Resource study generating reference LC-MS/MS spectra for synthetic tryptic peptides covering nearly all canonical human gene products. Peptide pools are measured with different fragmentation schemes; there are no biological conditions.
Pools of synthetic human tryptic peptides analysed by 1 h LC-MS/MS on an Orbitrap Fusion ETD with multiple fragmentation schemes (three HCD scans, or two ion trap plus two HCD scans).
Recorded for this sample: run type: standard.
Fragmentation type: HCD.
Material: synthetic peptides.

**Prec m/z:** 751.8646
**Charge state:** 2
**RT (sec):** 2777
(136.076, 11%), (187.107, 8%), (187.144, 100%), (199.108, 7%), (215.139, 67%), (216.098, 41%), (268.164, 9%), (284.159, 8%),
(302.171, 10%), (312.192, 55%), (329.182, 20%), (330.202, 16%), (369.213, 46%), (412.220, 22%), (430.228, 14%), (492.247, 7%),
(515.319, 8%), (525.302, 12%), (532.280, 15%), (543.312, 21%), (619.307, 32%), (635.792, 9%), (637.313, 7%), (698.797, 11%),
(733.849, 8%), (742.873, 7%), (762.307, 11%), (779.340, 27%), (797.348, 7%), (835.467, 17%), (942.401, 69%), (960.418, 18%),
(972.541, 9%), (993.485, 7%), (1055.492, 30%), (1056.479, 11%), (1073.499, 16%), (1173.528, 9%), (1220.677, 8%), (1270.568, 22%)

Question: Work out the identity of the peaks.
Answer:
330.20 y(3)
637.31 y(6)
797.35 y(7)
960.42 y(8)
1073.50 y(9)
215.14 b(2)
302.17 b(3)
430.23 b(4)
543.31 b(5)
1173.53 b(10)
1270.57 b(11)
312.19 y(3)-H2O
369.21 y(4)-H2O
532.28 y(5)-H2O
619.31 y(6)-H2O
779.34 y(7)-H2O
942.40 y(8)-H2O
1055.49 y(9)-H2O
284.16 b(3)-H2O
412.22 b(4)-H2O
525.30 b(5)-H2O
187.14 a(2)
515.32 a(5)
216.10 internal SQ
268.16 internal GPL
329.18 internal LSQ
492.25 internal SQLY
136.08 immonium Y

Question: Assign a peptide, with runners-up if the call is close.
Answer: TLSQLYC[Carbamidomethyl]SYGPLT (prob. 99%)

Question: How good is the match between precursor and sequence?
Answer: That is an error of +1.6 ppm, since the calculated m/z is 751.8634.

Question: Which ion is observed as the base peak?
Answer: m/z 187.144 is assigned as a(2), that is, the first 2 residues (TL), charge 1+, minus CO.

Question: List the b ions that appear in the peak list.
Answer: b2, b3, b4, b5, b10 and b11.

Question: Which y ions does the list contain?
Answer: y3, y6, y7, y8 and y9.